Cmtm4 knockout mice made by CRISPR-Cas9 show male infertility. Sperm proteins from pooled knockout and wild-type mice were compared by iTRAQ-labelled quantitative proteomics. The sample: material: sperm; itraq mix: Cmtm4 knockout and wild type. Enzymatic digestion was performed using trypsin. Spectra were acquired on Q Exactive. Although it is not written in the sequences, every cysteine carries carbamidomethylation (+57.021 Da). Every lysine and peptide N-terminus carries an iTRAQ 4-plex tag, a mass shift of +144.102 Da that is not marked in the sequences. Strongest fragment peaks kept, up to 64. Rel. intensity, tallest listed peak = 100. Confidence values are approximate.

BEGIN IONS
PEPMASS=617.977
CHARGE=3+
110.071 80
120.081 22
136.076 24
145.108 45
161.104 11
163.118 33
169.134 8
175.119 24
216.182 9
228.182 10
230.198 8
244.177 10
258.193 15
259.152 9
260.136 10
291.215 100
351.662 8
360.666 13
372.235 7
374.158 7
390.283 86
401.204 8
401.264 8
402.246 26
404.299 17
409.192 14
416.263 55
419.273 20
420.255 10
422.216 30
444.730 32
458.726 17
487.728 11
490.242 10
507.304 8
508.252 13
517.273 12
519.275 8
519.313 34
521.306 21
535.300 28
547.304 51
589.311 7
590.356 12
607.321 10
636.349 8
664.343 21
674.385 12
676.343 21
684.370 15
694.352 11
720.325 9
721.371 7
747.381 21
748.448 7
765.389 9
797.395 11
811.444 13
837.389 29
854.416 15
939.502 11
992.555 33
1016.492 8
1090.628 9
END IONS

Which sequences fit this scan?
DFTVSALHGDMDQK (almost certain, 99%)

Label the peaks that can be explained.
imm. H (110.071), imm. F (120.081), intact tag (145.108), b1 (260.136), y1 (291.215), y2-H2O (401.264), y2-NH3 (402.246), y2 (419.273), y7++ (487.728), b3-H2O (490.242), b3 (508.252), y3-NH3 (517.273), b4-H2O (589.311), b4 (607.321), b5-H2O (676.343), b5 (694.352), b6-H2O (747.381), b6 (765.389), y6 (837.389)